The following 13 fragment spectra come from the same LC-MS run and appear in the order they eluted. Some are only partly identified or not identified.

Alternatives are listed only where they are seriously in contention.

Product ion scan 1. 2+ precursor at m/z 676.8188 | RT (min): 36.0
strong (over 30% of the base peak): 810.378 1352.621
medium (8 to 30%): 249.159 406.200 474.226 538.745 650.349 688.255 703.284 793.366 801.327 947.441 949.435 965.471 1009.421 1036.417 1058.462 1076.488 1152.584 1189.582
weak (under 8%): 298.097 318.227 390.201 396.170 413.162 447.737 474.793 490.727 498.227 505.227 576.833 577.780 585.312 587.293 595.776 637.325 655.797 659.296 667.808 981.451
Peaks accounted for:
650.35 → y6
810.38 → y7
947.44 → y8
474.23 → y8^2
1076.49 → y9
538.75 → y9^2
1189.58 → y10
406.20 → b3
703.28 → b5
1036.42 → b8
793.37 → y7-NH3
1058.46 → y9-H2O
249.16 → a2
667.81 → prec-H2O^2
298.10 → int(HC[Carbamidomethyl])
Peptide matches: {"YLEHC[Carbamidomethyl]FGEGLK": 0.99}
PTMs: carbamidomethylation on C5
Calculated monoisotopic mass: 1351.6231 Da
Share of listed intensity explained: 49%
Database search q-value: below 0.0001

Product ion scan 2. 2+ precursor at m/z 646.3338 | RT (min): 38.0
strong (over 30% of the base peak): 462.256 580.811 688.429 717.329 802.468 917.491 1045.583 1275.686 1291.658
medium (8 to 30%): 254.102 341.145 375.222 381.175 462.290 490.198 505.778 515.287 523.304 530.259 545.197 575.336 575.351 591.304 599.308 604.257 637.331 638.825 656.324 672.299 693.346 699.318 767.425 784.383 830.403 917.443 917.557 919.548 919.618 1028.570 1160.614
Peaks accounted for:
375.22 → y3
462.26 → y4
575.34 → y5
688.43 → y6
802.47 → y7
917.49 → y8
1045.58 → y9
523.30 → y9^2
1160.61 → y10
580.81 → y10^2
490.20 → b4
717.33 → b6
830.40 → b7
917.44 → b8
1028.57 → y9-NH3
699.32 → b6-H2O
637.33 → prec-H2O^2
1291.66 → prec
Peptide matches: {"MDKDNLISLDK": 0.99}
PTMs: none
Calculated monoisotopic mass: 1290.6490 Da
Share of listed intensity explained: 68%
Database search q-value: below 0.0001

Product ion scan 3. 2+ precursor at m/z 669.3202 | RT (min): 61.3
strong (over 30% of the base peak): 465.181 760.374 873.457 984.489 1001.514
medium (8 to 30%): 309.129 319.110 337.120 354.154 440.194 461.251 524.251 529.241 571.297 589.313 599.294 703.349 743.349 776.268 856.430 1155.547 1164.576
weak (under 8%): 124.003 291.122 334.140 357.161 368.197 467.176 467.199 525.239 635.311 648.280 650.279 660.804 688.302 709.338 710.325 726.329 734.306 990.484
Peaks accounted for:
461.25 → y3
589.31 → y4
703.35 → y5
760.37 → y6
873.46 → y7
1001.51 → y8
1164.58 → y9
337.12 → b2
465.18 → b3
571.30 → y4-H2O
743.35 → y6-NH3
856.43 → y7-NH3
984.49 → y8-NH3
319.11 → b2-H2O
309.13 → a2
660.80 → prec-NH3^2
Peptide matches: {"[Acetyl]-MYQIGNQWQK": 0.99}
PTMs: acetylation on the N-terminus
Calculated monoisotopic mass: 1336.6234 Da
Share of listed intensity explained: 73%
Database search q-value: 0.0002

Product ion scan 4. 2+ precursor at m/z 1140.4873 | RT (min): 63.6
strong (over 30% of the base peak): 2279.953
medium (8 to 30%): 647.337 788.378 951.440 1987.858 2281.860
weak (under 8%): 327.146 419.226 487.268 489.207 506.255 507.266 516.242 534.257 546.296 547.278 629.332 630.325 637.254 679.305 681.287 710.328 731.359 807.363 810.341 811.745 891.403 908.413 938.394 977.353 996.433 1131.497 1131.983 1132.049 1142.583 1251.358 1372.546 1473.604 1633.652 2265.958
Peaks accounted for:
731.36 → y6
788.38 → y7
951.44 → y8
1372.55 → y11
1473.60 → y12
1633.65 → y13
1987.86 → y17
534.26 → b5
647.34 → b6
807.36 → b7
908.41 → b8
516.24 → b5-H2O
629.33 → b6-H2O
1131.50 → prec-H2O^2
1131.98 → prec-NH3^2
2279.95 → prec
Peptide matches: {"EYLGAIC[Carbamidomethyl]TC[Carbamidomethyl]TC[Carbamidomethyl]YGGQQGWR": 0.90}
PTMs: carbamidomethylation on C7, carbamidomethylation on C9 and carbamidomethylation on C11
Calculated monoisotopic mass: 2278.9558 Da
Share of listed intensity explained: 76%
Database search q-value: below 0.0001

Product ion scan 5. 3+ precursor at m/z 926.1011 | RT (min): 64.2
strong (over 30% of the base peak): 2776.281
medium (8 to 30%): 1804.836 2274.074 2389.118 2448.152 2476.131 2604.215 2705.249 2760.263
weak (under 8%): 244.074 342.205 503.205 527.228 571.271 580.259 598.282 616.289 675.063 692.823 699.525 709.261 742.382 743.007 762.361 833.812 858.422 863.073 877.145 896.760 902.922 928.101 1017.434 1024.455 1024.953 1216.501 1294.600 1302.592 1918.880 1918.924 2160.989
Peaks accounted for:
571.27 → y11^2
692.82 → y13^2
1804.84 → y16
902.92 → y16^2
1918.88 → y17
1024.46 → y18^2
2160.99 → y19
2274.07 → y20
2389.12 → y21
2476.13 → y22
2604.22 → y23
1302.59 → y23^2
2705.25 → y24
503.21 → b5
616.29 → b6
858.42 → b8
598.28 → b6-H2O
2776.28 → prec
342.21 → int(DLI)
527.23 → int(ENPW)
1024.95 → y18^2 isotope
Peptide matches: {"ATQSDLIENPWHGWSHASNAIDGNR": 0.90}
PTMs: none
Calculated monoisotopic mass: 2775.2750 Da
Share of listed intensity explained: 78%
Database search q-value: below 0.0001
Protein: Si:ch211-215k15.4 (LOC115176720, A0A674DYY8)
Position in protein: 34-58

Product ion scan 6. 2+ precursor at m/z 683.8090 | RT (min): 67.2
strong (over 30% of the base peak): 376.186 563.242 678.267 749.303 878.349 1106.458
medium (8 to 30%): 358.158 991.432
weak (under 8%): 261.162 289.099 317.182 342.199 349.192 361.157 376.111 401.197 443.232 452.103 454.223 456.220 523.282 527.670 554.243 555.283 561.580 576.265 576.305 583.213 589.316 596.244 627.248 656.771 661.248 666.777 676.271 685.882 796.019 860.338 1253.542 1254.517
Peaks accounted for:
563.24 → y4
678.27 → y5
749.30 → y6
878.35 → y7
991.43 → y8
1106.46 → y9
261.16 → b2
376.19 → b3
661.25 → y5-NH3
860.34 → y7-H2O
358.16 → int(DLE)
Peptide matches: {"IFDLEADPMC[Carbamidomethyl]R": 0.99}
PTMs: carbamidomethylation on C10
Calculated monoisotopic mass: 1365.6057 Da
Share of listed intensity explained: 76%
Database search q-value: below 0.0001

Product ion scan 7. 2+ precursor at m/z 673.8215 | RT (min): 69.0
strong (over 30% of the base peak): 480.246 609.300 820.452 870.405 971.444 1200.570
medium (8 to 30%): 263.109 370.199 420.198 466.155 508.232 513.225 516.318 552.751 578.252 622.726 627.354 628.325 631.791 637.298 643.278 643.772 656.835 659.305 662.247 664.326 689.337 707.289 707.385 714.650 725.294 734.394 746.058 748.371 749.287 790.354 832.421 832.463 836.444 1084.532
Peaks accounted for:
480.25 → y4
870.41 → y7
971.44 → y8
1084.53 → y9
609.30 → y5-H2O
Peptide matches: {"FDITDQFTMTK": 0.90}
PTMs: none
Calculated monoisotopic mass: 1345.6224 Da
Share of listed intensity explained: 29%
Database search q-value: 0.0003
Protein: Secreted protein (LOC123726114, A0ABM3CPU3)
Position in protein: 147-157

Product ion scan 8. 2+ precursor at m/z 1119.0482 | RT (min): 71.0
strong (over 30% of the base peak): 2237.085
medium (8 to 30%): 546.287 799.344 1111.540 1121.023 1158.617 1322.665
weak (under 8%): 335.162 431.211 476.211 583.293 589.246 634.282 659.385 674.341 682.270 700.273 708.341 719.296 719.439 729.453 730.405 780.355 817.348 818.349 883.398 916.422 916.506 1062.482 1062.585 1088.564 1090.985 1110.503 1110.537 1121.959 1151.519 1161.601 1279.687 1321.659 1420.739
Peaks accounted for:
546.29 → y5
730.41 → y7
1158.62 → y11
1321.66 → y12
1420.74 → y13
589.25 → b6
817.35 → b8
916.42 → b9
700.27 → b7-H2O
799.34 → b8-H2O
1110.54 → prec-NH3^2
2237.09 → prec
1322.67 → y12 isotope
Peptide matches: {"EAGTTEEVVYAQTQAIADNVK": 0.90}
PTMs: none
Calculated monoisotopic mass: 2236.0859 Da
Share of listed intensity explained: 58%
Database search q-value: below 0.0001

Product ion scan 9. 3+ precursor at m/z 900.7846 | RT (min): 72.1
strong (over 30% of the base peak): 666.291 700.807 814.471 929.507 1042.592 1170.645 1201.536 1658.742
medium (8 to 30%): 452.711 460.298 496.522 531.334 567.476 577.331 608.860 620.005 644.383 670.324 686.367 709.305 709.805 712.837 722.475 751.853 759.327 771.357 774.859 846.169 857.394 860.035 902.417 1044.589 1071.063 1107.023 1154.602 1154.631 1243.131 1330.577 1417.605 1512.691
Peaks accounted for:
644.38 → y6
814.47 → y8
929.51 → y9
1042.59 → y10
1170.65 → y11
1071.06 → y19^2
1201.54 → b10
1330.58 → b11
1417.61 → b12
709.31 → b12^2
1658.74 → b14
700.81 → b12-NH3^2
1512.69 → b13-H2O
709.81 → b12^2 isotope
Peptide matches: {"TDDEVVQREEESIQLDGLNAAQIK": 0.90}
PTMs: none
Calculated monoisotopic mass: 2699.3250 Da
Share of listed intensity explained: 61%
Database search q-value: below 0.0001

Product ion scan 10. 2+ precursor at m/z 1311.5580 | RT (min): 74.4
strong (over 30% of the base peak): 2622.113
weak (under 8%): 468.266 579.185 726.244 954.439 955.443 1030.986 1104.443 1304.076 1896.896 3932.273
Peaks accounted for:
954.44 → y9
1896.90 → y18
726.24 → b6
1104.44 → b10-NH3
2622.11 → prec
Peptide matches: {"AC[Carbamidomethyl]DESYPGQITDTMVC[Carbamidomethyl]AGYLEGGK": 0.60}

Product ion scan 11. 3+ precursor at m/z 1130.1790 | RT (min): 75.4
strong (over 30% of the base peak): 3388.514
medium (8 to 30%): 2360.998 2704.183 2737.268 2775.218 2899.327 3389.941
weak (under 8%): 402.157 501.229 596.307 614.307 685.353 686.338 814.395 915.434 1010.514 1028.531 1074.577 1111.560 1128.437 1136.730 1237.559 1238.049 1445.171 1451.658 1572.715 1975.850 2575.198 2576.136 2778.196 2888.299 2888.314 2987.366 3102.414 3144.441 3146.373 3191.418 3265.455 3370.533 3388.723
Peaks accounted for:
2361.00 → y22
1237.56 → y23^2
2704.18 → y25
2775.22 → y26
2888.31 → y27
2987.37 → y28
402.16 → b5
501.23 → b6
614.31 → b7
685.35 → b8
814.40 → b9
915.43 → b10
1028.53 → b11
596.31 → b7-H2O
1010.51 → b11-H2O
1111.56 → b12-H2O
3388.51 → prec
Peptide matches: {"SGGAEVLAETLTPGESAFVEDEGAHEGDESIER": 0.60}

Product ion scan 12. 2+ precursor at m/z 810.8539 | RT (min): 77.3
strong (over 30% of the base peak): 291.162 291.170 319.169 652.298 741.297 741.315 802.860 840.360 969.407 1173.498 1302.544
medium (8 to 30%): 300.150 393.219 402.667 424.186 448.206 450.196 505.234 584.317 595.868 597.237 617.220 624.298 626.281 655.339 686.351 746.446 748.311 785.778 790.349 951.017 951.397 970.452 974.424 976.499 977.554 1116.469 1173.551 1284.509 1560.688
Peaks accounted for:
1302.54 → y12
319.17 → b2
448.21 → b3
505.23 → b4
1116.47 → b9
1173.50 → b10
291.17 → a2
Peptide matches: {"[Acetyl]-YIEGDSVFYGDSAR": 0.75}

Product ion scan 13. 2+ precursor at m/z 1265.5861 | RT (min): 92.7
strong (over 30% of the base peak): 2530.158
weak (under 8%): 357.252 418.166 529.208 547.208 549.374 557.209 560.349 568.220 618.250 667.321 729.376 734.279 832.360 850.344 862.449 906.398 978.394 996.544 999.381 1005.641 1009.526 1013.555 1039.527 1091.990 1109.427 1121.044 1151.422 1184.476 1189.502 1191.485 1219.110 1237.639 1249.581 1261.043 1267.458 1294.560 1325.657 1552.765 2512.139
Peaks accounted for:
357.25 → y3
862.45 → y8
1009.53 → y9
1237.64 → y11
1552.77 → y14
1121.04 → y20^2
547.21 → b5
618.25 → b6
850.34 → b8
978.39 → b9
529.21 → b5-H2O
1189.50 → b11-NH3
2530.16 → prec
Peptide matches: {"GTMQEAMTQEVSDIFSDTTTPIK": 0.90}
PTMs: none
Calculated monoisotopic mass: 2529.1615 Da
Share of listed intensity explained: 74%
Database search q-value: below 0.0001

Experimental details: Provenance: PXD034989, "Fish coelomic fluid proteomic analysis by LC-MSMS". Enzyme: trypsin. Recorded on timsTOF Pro.